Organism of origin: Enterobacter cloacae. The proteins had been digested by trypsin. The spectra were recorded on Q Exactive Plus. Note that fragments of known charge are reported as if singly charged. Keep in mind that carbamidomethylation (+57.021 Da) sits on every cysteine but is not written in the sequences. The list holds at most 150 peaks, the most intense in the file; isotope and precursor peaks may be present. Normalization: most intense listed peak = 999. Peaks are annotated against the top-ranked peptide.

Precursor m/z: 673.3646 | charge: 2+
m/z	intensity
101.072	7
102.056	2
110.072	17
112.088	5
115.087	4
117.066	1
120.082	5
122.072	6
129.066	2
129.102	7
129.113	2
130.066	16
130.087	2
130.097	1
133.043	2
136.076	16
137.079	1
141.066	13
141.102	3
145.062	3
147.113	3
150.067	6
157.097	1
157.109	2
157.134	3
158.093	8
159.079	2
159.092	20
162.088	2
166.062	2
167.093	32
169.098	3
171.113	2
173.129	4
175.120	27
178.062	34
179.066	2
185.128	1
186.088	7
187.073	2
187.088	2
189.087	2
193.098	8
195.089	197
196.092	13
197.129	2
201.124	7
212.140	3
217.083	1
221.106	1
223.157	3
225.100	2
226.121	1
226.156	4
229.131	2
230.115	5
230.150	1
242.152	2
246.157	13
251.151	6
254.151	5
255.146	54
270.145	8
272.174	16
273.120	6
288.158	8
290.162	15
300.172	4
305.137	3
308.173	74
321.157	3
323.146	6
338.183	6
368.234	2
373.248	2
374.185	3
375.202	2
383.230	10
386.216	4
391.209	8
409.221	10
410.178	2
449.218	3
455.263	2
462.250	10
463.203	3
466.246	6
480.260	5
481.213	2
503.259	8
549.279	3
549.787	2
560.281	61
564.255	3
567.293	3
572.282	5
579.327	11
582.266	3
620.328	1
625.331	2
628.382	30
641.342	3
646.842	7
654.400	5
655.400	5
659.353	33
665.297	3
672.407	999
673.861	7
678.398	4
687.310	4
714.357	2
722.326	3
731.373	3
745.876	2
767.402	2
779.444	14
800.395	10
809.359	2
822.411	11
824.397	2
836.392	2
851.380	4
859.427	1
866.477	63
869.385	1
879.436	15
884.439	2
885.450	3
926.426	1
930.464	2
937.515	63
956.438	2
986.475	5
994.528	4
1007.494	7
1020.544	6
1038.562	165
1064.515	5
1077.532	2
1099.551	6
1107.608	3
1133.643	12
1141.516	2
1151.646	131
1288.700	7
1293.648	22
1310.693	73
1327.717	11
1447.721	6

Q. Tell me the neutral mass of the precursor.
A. With 1.00728 as the proton mass, (m/z − 1.00728) × 2 = 1344.715 Da.

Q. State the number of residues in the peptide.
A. Residue count: 12.

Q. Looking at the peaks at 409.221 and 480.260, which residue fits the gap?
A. The gap comes to 71.039. The residue that fits is alanine (A), residue mass 71.037.

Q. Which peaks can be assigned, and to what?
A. y1+ +R 175.120; y2+ +Y 338.183; y3+ +Q 466.246; y4+ +I 579.327; y5+ +V 678.398; y6+ +T 779.444; y7+ +S 866.477; y8+ +A 937.515; y9+ +T 1038.562; y10+ +L 1151.646; y11+ +H 1288.700; b2+ +GH 195.089; b3+ +L 308.173; b4+ +T 409.221; b5+ +A 480.260; b6+ +S 567.293; b8+ +TV 767.402; y1-H2O+ 157.109; y1-NH3+ 158.093; y2-NH3+ 321.157; y3-NH3+ 449.218; y9-H2O+ 1020.544; y10-H2O+ 1133.643; b3-H2O+ 290.162; b4-H2O+ 391.209; b5-H2O+ 462.250; b6-H2O+ 549.279; b8-H2O++ 375.202; a2+ 167.093; int. AS-H2O 141.066; int. AS 159.079; int. TV-CO 173.129; int. ST 189.087; int. TV 201.124; int. HL-CO 223.157; int. IQ 242.152; int. HL 251.151; int. STV-H2O 270.145; int. STV 288.158; Imm-Q 101.072; Imm-H 110.072; Imm-R-NH3 112.088; Imm-R 129.113; Imm-Y 136.076; Imm-Y isotope 137.079; b2+ isotope 196.092

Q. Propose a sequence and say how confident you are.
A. GHLTASTVIQYR (very strong, 99%)